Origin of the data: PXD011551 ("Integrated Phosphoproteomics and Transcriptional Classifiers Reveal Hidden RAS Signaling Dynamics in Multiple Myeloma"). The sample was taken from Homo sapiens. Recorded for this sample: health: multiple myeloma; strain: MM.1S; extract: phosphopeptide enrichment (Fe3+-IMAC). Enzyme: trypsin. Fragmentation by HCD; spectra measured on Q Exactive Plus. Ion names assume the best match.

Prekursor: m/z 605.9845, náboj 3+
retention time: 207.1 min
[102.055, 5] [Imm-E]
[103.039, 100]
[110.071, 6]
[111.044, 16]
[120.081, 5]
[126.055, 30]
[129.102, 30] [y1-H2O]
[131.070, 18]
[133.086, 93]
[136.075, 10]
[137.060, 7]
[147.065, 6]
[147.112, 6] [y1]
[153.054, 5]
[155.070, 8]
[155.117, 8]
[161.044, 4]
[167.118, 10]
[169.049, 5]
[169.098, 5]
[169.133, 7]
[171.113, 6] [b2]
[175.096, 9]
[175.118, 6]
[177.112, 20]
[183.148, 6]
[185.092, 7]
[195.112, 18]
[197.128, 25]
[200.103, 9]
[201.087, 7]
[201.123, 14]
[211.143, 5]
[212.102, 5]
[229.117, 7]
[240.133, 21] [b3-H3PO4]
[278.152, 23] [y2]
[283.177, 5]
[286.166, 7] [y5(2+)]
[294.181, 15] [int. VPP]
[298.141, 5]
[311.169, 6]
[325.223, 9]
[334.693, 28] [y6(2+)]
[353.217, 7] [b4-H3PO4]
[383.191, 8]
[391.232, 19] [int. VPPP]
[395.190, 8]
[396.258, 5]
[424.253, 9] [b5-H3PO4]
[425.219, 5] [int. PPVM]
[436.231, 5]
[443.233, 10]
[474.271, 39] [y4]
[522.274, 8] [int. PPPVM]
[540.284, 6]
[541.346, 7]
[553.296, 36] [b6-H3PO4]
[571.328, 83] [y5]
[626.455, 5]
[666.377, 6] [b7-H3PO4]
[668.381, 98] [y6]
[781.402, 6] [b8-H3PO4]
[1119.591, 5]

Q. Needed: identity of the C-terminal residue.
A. Lysine (K)

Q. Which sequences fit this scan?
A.
#1 LGS[Phospho]IAEIDLGVPPPVMK | firm, 99%

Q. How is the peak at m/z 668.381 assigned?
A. m/z 668.381 is assigned as y6, that is, the last 6 residues (PPPVMK), charge 1+.

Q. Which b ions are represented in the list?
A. b2.